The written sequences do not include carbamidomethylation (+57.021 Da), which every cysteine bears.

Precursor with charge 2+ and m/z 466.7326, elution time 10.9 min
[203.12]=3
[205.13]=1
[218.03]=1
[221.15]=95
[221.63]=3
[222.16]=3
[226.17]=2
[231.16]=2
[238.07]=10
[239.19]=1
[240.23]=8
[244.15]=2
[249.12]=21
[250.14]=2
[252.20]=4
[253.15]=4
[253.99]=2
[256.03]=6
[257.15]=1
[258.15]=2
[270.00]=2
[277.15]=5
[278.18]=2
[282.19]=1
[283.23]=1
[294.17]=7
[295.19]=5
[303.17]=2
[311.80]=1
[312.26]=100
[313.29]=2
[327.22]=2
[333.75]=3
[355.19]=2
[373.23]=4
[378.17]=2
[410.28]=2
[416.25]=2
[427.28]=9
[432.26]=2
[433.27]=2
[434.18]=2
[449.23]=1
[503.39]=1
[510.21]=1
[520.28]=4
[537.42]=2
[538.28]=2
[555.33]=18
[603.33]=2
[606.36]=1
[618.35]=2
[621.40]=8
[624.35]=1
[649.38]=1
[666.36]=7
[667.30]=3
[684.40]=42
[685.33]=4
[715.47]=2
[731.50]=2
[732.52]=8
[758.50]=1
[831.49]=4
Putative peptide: TFEKDHR
Conf.: confident
Next best: none close
PTMs: none
Chemical formula: C40H61N13O13
Precursor mass error: -0.6 ppm
Intensity explained: 69%
Bond coverage: 5 of 6
Source protein: Eukaryotic translation initiation factor 4E transporter (EIF4ENIF1, Q9NRA8)
Location: 165-171
Organism: Homo sapiens
Order not shown by the fragments: H6-R7
Peak identities:
- a2, 221.15
- b2-H2O, 231.16
- b2, 249.12
- y2, 312.26
- y6++, 416.25
- y3, 427.28
- y4, 555.33
- b5-H2O, 603.33
- b5, 621.40
- y5-H2O, 666.36
- y5, 684.40
- y5 isotope, 685.33
- y6, 831.49

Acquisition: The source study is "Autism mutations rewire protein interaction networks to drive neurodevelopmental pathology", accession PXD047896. The sample was sourced from Homo sapiens. Sample conditions: method: Orbitrap Fusion Lumos, label-free. Proteins were digested with trypsin. Fragmentation mode: HCD. Fragment masses are of low resolution, good to about 0.5 m/z.